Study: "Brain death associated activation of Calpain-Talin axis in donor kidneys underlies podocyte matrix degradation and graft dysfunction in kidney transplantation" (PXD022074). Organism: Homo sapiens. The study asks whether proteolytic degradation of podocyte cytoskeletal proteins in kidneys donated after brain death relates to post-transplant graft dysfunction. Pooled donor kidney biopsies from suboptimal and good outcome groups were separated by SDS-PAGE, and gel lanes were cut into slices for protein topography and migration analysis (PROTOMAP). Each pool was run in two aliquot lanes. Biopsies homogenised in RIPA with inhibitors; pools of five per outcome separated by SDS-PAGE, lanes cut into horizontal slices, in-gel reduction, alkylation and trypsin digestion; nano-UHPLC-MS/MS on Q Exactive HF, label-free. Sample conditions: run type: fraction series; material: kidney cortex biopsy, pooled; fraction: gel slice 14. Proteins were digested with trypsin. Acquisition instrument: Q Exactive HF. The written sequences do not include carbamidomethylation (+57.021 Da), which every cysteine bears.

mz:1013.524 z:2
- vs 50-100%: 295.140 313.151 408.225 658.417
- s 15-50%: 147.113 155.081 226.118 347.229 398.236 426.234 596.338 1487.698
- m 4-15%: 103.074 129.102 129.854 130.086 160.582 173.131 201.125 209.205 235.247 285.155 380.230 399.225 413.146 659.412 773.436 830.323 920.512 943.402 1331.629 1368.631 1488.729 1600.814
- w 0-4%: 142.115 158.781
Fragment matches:
y1-18 129.102
y1-17 130.086
y1 147.113
b2 155.081
internal SI 201.125
b3 226.118
a4 285.155
b4-18 295.140
b4 313.151
y3 347.229
a5 398.236
internal PTIS 399.225
b5-18 408.225
b5 426.234
b7 596.338
y6 658.417
y7 773.436
y8 920.512
y11 1331.629
b13 1368.631
y14 1600.814
Match: (+26)-AGASIIGVNCHFDPTISLK - 0.90
Bond coverage: 11 of 18 | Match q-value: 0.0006 | From protein: Betaine--homocysteine S-methyltransferase 1 (BHMT, Q93088) | Protein positions: 208-226 | Taxon: Homo sapiens | Precursor neutral mass: 2025.033 Da | Order not shown by the fragments: A1-G2, I6-G7, N9-H11, P14-I16, S17-L18